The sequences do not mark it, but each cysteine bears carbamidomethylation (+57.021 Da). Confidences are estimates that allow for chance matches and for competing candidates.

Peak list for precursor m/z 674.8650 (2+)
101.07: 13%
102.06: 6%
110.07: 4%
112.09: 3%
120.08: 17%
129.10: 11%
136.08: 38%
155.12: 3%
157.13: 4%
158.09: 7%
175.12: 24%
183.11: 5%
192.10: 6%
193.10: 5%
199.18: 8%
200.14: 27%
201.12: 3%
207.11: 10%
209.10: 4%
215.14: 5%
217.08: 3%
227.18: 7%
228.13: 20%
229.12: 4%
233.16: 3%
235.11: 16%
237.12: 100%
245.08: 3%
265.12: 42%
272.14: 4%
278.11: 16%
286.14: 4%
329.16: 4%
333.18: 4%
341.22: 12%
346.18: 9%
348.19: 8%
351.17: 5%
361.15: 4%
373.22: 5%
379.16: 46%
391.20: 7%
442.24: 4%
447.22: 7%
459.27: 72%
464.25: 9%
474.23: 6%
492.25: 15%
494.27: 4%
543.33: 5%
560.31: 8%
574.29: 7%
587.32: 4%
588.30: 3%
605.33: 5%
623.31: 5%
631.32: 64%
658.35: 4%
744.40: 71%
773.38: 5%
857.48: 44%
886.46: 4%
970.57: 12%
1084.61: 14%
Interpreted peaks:
- R-NH3 immonium, 112.09
- Y immonium, 136.08
- y1-NH3, 158.09
- y1, 175.12
- internal LL-CO, 199.18
- internal NL-CO, 200.14
- internal DL-CO, 201.12
- internal LL, 227.18
- internal NL, 228.13
- internal DL, 229.12
- a2, 237.12
- b2, 265.12
- y2-NH3, 272.14
- internal YN, 278.11
- internal LGD, 286.14
- y3-NH3, 329.16
- internal NLL, 341.22
- y3, 346.18
- a3, 351.17
- b3-H2O, 361.15
- b3, 379.16
- internal YNL, 391.20
- y4-NH3, 442.24
- y4, 459.27
- a4, 464.25
- b4-H2O, 474.23
- b4, 492.25
- y5, 574.29
- b5-H2O, 587.32
- b5-NH3, 588.30
- b5, 605.33
- y6, 631.32
- y7, 744.40
- y8, 857.48
- y9, 970.57
- y10, 1084.61
Sequences that fit:
1) TYNLLLGDLGNR - 0.99
Modifications: none | Share of listed intensity explained: 80% | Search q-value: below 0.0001 | Source protein: Outer membrane protein assembly factor BamC (bamC, B6EJT1) | Protein positions: 296-307

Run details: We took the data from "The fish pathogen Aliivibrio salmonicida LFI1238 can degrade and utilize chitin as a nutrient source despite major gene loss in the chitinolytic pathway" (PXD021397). Sample species: Aliivibrio salmonicida LFI1238. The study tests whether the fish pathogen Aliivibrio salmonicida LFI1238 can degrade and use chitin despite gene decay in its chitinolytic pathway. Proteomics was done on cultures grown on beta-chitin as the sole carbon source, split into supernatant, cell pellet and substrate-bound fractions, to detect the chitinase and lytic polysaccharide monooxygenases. Recorded for this sample: strain: LFI1238; medium: minimal medium with 1% beta-chitin as sole carbon source; time: mid-exponential phase. Cleaved with trypsin. The measurements used Q Exactive as the mass spectrometer and HCD for fragmentation.